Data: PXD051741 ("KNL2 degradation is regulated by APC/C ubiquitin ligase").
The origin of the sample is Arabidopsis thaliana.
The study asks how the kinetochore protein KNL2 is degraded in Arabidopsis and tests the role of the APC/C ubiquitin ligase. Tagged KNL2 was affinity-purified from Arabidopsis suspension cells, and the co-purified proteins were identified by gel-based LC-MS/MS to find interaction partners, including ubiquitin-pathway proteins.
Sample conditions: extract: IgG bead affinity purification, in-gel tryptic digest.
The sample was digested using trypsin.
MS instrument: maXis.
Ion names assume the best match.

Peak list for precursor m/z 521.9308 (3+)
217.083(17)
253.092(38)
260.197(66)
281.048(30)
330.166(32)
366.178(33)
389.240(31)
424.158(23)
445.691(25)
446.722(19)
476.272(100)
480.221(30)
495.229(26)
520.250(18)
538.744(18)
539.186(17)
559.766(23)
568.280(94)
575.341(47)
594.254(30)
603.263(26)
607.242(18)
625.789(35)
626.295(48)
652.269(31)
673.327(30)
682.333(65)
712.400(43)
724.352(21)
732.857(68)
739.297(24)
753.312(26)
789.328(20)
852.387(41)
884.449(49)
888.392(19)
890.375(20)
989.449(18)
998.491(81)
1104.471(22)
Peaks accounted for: 260.197: y2 +LK | 389.240: y3 +E | 476.272: y4 +S | 575.341: y5 +V | 712.400: y6 +H | 884.449: y8 +GD | 998.491: y9 +N | 568.280: y10^2 +H | 625.789: y11^2 +D | 682.333: y12^2 +L | 732.857: y13^2 +T | 852.387: b8 | 989.449: b9 +H | 495.229: b9^2 | 559.766: y10-NH3^2 | 673.327: y12-H2O^2 | 724.352: y13-NH3^2 | 217.083: internal SE | 253.092: internal DH | 330.166: internal TLD | 366.178: internal LDH | 424.158: internal DHNG | 480.221: internal LDHN | 626.295: y11^2 isotope
Possible sequences:
#1 VTLDHNGDHVSELK (0.99)
Chemical formula: C66H106N20O24
Explained intensity: 75%
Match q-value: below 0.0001
Observed mass: 1562.771 Da